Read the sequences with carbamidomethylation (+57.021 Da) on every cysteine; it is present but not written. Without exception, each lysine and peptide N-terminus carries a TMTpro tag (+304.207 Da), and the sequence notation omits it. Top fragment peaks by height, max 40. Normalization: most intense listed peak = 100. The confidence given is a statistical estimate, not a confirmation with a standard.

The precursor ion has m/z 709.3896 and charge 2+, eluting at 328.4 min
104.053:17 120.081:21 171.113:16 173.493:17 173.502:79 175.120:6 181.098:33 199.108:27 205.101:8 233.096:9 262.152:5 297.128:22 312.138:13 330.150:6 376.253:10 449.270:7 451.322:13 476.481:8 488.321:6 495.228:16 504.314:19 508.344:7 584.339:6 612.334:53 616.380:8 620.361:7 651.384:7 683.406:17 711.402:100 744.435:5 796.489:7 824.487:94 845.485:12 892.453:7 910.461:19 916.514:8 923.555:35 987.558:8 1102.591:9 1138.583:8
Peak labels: {"104.053": "imm M", "120.081": "imm F", "171.113": "internal PT-CO", "181.098": "internal PT-H2O", "199.108": "internal PT", "205.101": "internal TM-CO", "233.096": "internal TM", "297.128": "y2", "312.138": "internal PTM-H2O", "330.150": "internal PTM", "449.270": "b2", "495.228": "y4", "584.339": "a3", "612.334": "b3", "683.406": "a4", "711.402": "b4", "796.489": "a5", "824.487": "b5", "923.555": "b6"}
Candidates, best first:
1. GSYVLVPTMF, 0.99
Mods: only the fixed ones
Calculated monoisotopic mass: 1416.7648 Da
Intensity explained: 65%
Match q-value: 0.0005
Protein match: Calpain-6 (Capn6, O35646)
Organism: Mus musculus
Measured neutral mass: 1416.765 Da
Peptide ends: one end was not made by the enzyme
Order taken from the database: G1-S2, P7-T8, M9-F10

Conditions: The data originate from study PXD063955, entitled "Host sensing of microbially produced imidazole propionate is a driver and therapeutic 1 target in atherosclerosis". The biological material was derived from Mus musculus. Proteins were cut into peptides with trypsin. The fragmentation method was HCD, and the measurements were made on Orbitrap Fusion.